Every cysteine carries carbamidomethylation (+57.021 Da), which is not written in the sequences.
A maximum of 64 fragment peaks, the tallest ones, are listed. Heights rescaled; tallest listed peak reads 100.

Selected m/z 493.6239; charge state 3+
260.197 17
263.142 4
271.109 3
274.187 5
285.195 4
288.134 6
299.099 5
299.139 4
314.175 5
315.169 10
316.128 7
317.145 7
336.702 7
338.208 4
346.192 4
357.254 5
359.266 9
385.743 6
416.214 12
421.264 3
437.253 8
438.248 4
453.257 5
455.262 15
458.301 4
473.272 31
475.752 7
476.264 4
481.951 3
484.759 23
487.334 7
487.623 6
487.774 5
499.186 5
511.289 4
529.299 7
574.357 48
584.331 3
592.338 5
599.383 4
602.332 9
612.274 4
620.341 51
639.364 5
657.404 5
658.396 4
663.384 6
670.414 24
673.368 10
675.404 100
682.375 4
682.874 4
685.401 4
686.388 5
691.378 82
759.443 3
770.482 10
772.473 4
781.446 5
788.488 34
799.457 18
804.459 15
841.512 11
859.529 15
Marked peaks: 260.197 y2+, 359.266 y3+, 574.357 y5+, 675.404 y6+, 338.208 y6++, 788.488 y7+, 859.529 y8+, 285.195 b3+, 473.272 b5+, 620.341 b6+, 691.378 b7+, 346.192 b7++, 804.459 b8+, 453.257 b9++, 770.482 y7-H2O+, 385.743 y7-H2O++, 841.512 y8-H2O+, 421.264 y8-H2O++, 455.262 b5-H2O+, 602.332 b6-H2O+, 673.368 b7-H2O+, 487.774 b10-H2O++, 663.384 a7+, 487.623 prec-H2O+++, 315.169 SQV internal, 317.145 TSQ internal, 416.214 TSQV internal
Likeliest peptide: KGVSTFALTSQVLK
Confidence: confident, 99%
Precursor mass error: -0.4 ppm
Explained intensity: 70%
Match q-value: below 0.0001
Protein: DUF262 domain-containing protein (MXAN_0599, Q1DEQ6)
Organism: Myxococcus xanthus
Observed mass: 1477.850 Da

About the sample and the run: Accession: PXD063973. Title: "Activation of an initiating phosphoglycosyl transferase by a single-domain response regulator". Origin (species): Myxococcus xanthus DK 1622. Recorded for this sample: strain: DK1622 background; material: cells. Digestion was done with trypsin. Spectra were acquired by HCD fragmentation; the instrument was Orbitrap Exploris 480.